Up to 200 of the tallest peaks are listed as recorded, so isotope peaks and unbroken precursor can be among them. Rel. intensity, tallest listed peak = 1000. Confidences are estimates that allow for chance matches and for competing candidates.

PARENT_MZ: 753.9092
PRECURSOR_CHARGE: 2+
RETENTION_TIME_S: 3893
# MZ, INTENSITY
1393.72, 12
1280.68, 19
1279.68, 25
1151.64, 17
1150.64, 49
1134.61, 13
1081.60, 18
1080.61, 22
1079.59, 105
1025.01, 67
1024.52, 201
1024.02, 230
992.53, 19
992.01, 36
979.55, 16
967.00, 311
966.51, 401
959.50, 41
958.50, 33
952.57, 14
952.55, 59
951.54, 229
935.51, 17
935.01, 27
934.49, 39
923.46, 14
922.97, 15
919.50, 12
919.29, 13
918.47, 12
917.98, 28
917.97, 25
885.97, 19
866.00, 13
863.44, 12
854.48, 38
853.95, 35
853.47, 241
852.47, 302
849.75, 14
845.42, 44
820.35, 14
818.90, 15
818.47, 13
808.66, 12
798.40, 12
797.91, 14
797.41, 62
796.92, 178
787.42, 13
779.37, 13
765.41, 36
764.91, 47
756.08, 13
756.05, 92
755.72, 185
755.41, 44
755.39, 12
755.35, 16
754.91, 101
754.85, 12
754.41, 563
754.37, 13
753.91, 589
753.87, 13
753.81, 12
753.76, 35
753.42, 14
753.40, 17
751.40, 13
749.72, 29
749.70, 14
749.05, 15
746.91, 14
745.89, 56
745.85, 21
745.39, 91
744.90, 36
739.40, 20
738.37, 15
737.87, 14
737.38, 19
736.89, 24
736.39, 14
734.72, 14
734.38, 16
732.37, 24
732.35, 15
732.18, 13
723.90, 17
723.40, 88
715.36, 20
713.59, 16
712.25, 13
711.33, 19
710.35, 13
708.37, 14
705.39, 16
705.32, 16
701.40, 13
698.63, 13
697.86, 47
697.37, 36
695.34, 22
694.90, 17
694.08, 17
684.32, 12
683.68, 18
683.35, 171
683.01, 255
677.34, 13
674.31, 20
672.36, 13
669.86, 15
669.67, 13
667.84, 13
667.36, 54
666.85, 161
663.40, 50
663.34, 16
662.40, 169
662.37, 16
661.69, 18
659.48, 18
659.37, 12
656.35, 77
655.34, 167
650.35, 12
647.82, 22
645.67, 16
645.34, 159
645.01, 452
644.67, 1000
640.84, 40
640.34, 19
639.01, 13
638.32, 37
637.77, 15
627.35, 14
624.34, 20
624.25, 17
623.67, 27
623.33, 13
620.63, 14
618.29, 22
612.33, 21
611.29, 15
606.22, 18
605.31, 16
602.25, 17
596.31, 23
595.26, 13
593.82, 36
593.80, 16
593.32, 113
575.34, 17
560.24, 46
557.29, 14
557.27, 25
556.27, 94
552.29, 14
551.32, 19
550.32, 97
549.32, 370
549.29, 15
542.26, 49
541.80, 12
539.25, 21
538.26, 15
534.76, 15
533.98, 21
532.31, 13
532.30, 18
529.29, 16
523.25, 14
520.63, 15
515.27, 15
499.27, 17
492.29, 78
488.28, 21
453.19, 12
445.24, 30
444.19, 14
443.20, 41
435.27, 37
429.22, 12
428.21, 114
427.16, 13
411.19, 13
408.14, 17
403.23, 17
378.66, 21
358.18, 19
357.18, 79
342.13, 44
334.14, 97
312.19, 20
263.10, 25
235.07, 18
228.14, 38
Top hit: INEAQVW[Trp->Kynurenin]IGGFIR (confidence 90%)
Intensity explained: 36% | Backbone bonds with an ion: 10 of 12 | Protein: PRG3 protein (PRG3, A4IFV9) | Position in protein: 148-160 | Taxon: Bos taurus | Residues whose order the peaks leave open: F11-R13
Annotation:
* 435.27 = y3
* 492.29 = y4
* 549.32 = y5
* 662.40 = y6
* 852.47 = y7
* 951.54 = y8
* 1079.59 = y9
* 1150.64 = y10
* 1279.68 = y11
* 640.34 = y11++
* 1393.72 = y12
* 697.37 = y12++
* 228.14 = b2
* 357.18 = b3
* 428.21 = b4
* 556.27 = b5
* 655.34 = b6
* 845.42 = b7
* 958.50 = b8
* 532.30 = y5-NH3
* 411.19 = b4-NH3
* 538.26 = b5-H2O
* 539.25 = b5-NH3
* 638.32 = b6-NH3
* 744.90 = p-H2O++
* 745.39 = p-NH3++
* 753.91 = p++
* 403.23 = int. VW[Trp->Kynurenin]I
* 550.32 = y5 iso1
* 551.32 = y5 iso2
* 557.27 = b5 iso1
* 656.35 = b6 iso1
* 663.40 = y6 iso1
* 745.89 = p-NH3++ iso1
* 754.41 = p++ iso1
* 754.91 = p++ iso2
* 755.41 = p++ iso3
* 952.55 = y8 iso1
* 1151.64 = y10 iso1
* 1280.68 = y11 iso1

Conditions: Sample from Bos taurus. Sample conditions: material: feces; setting: rewilded free-ranging herd, forest and coastal foraging; extract: microbial cell protein, in-gel tryptic digest. Protein cleavage by trypsin. Mass spectrometer: timsTOF Pro.